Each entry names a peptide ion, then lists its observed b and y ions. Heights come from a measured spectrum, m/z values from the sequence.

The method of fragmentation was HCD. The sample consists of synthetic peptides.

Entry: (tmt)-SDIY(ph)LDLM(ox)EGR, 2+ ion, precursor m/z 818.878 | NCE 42
175.119 (39) (y1)
232.140 (64) (y2)
317.202 (21) (b1)
361.183 (19) (y3)
432.229 (100) (b2)
545.313 (37) (b3)
621.302 (5) (y5)
788.343 (29) (b4)
901.427 (8) (b5)
1016.454 (35) (b6)
1129.538 (3) (b7)

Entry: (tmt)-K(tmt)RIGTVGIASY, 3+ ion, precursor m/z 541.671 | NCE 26
182.081 (23) (y1)
269.113 (28) (y2)
340.150 (3) (y3)
557.379 (3) (b6²⁺)
585.890 (12) (b7²⁺)
642.432 (46) (b8²⁺)
677.950 (100) (b9²⁺)
721.466 (56) (b10²⁺)

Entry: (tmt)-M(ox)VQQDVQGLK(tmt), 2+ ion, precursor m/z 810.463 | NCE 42
376.276 (100) (y1)
377.206 (34) (b1)
387.258 (1) (y5²⁺)
476.274 (7) (b2)
489.360 (22) (y2)
546.381 (64) (y3)
604.333 (2) (b3)
674.440 (27) (y4)
773.508 (31) (y5)
847.418 (4) (b5)
888.535 (12) (y6)
1016.594 (6) (y7)
1144.652 (3) (y8)
1243.721 (3) (y9)

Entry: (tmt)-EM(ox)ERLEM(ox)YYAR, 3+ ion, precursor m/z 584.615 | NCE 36
175.119 (100) (y1)
246.156 (14) (y2)
286.645 (2) (y4²⁺)
359.213 (22) (b1)
360.163 (1) (y5²⁺)
396.200 (13) (b4²⁺)
409.219 (23) (y3)
452.742 (3) (b5²⁺)
481.226 (2) (y7²⁺)
506.248 (13) (b2)
559.277 (16) (y8²⁺)
572.283 (43) (y4)
590.781 (17) (b7²⁺)
623.798 (10) (y9²⁺)
635.291 (9) (b3)
672.312 (12) (b8²⁺)
697.316 (2) (y10²⁺)
719.318 (14) (y5)
753.844 (7) (b9²⁺)
789.362 (4) (b10²⁺)
848.361 (9) (y6)
961.445 (7) (y7)

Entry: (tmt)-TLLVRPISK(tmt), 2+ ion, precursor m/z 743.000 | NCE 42
331.218 (58) (b1)
376.276 (37) (y1)
406.781 (3) (b5²⁺)
415.276 (3) (y5²⁺)
444.302 (74) (b2)
463.308 (34) (y2)
464.811 (3) (y6²⁺)
557.386 (84) (b3)
576.392 (5) (y3)
577.895 (5) (y8²⁺)
656.454 (50) (b4)
673.445 (100) (y4)
829.546 (6) (y5)
928.614 (7) (y6)
1022.692 (3) (b7)
1041.698 (10) (y7)
1109.724 (5) (b8)
1154.782 (9) (y8)

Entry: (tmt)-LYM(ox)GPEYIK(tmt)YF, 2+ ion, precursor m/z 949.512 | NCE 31
343.254 (100) (b1)
506.318 (78) (b2)
653.353 (29) (b3)
686.407 (72) (y3)
710.374 (19) (b4)
785.441 (93) (b9²⁺)
799.492 (29) (y4)
866.973 (47) (b10²⁺)
936.470 (20) (b6)
962.555 (38) (y5)
1099.533 (23) (b7)
1188.650 (44) (y7)
1212.617 (14) (b8)
1245.672 (85) (y8)
1392.707 (18) (y9)
1555.770 (21) (y10)

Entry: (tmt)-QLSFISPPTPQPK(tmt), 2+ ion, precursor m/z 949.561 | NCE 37
358.229 (38) (b1)
376.276 (7) (y1)
471.313 (22) (b2)
473.328 (100) (y2)
497.300 (7) (y7²⁺)
558.345 (37) (b3)
601.387 (2) (y3)
698.440 (45) (y4)
705.413 (44) (b4)
799.488 (5) (y5)
818.497 (31) (b5)
896.540 (9) (y6)
905.529 (33) (b6)
993.593 (36) (y7)
1002.582 (1) (b7)
1080.625 (9) (y8)
1193.709 (1) (y9)
1200.683 (3) (b9)
1425.794 (1) (b11)

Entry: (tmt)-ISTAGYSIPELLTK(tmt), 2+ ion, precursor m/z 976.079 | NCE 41
343.254 (91) (b1)
376.276 (89) (y1)
430.286 (67) (b2)
477.323 (90) (y2)
531.334 (61) (b3)
590.407 (43) (y3)
602.371 (54) (b4)
659.393 (91) (b5)
703.492 (32) (y4)
822.456 (74) (b6)
832.534 (6) (y5)
909.488 (100) (b7)
929.587 (85) (y6)
1022.572 (20) (b8)
1042.671 (6) (y7)
1129.703 (5) (y8)
1248.667 (7) (b10)
1292.766 (1) (y9)
1349.788 (2) (y10)
1361.751 (2) (b11)
1420.825 (1) (y11)